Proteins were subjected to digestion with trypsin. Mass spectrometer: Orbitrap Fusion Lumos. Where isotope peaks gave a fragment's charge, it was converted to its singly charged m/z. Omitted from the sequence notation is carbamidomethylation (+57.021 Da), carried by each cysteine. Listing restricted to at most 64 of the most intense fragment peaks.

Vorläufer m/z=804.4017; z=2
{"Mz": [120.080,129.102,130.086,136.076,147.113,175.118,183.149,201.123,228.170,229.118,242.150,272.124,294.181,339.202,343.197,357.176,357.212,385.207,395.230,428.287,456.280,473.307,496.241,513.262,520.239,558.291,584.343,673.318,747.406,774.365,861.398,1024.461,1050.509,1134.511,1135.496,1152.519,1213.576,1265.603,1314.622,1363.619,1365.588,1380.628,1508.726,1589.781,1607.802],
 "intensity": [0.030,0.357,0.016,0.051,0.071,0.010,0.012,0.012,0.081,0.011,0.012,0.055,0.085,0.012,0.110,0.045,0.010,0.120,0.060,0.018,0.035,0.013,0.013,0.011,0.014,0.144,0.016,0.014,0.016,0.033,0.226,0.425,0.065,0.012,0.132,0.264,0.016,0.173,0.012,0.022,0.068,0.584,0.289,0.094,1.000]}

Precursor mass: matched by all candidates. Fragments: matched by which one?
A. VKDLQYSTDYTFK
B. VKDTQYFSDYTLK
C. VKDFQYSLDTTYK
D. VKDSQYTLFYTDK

Choose A, VKDLQYSTDYTFK.

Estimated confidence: 99%
Fragment assignments: {"F immonium": 120.080, "y1-H2O": 129.102, "y1-NH3": 130.086, "Y immonium": 136.076, "y1": 147.113, "internal DL-CO": 201.123, "b2": 228.170, "internal DL": 229.118, "internal LQ": 242.150, "y2": 294.181, "b3": 343.197, "internal DLQ": 357.176, "internal KDL": 357.212, "y3": 395.230, "a4": 428.287, "b4": 456.280, "internal DLQY": 520.239, "y4": 558.291, "b5": 584.343, "y5": 673.318, "b6": 747.406, "y6": 774.365, "y7": 861.398, "y8": 1024.461, "b9": 1050.509, "y9-H2O": 1134.511, "y9-NH3": 1135.496, "y9": 1152.519, "b10": 1213.576, "y10": 1265.603, "b11": 1314.622, "y11": 1380.628, "y12": 1508.726, "p": 1607.802}